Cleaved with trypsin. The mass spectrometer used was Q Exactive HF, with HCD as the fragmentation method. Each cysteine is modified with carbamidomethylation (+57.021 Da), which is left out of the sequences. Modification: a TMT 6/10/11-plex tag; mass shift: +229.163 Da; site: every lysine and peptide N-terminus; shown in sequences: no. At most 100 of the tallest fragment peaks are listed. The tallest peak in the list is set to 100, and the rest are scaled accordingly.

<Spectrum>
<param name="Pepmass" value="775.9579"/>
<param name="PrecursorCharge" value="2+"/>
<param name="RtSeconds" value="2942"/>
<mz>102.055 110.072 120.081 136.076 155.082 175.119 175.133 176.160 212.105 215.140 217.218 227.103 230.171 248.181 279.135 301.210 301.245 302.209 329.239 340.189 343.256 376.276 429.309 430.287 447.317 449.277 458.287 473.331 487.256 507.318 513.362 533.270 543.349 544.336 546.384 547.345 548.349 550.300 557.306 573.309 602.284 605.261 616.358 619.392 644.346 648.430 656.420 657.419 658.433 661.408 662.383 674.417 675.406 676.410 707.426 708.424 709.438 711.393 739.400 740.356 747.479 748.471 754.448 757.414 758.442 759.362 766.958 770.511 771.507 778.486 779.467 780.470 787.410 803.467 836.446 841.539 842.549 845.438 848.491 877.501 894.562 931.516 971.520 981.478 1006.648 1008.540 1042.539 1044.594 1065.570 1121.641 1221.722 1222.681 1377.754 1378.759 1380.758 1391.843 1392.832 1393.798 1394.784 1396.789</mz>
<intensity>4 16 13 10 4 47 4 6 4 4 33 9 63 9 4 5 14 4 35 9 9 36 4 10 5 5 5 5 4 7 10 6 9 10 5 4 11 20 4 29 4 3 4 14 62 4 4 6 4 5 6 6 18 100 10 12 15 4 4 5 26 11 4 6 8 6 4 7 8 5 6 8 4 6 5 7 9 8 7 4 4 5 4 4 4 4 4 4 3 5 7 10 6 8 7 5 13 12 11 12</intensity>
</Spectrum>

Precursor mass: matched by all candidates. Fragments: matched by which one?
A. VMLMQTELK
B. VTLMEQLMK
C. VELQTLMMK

B (VTLMEQLMK). Matched b and y ions per candidate: 3 for A, 13 for B and 6 for C.

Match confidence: confident, 99%
Annotated peaks:
376.28: y1
507.32: y2
748.47: y4
877.50: y5
1008.54: y6
1121.64: y7
1222.68: y8
329.24: b1
430.29: b2
674.42: b4
803.47: b5
931.52: b6
1044.59: b7
301.25: a1
766.96: prec-H2O++
102.06: immonium E
230.17: intact tag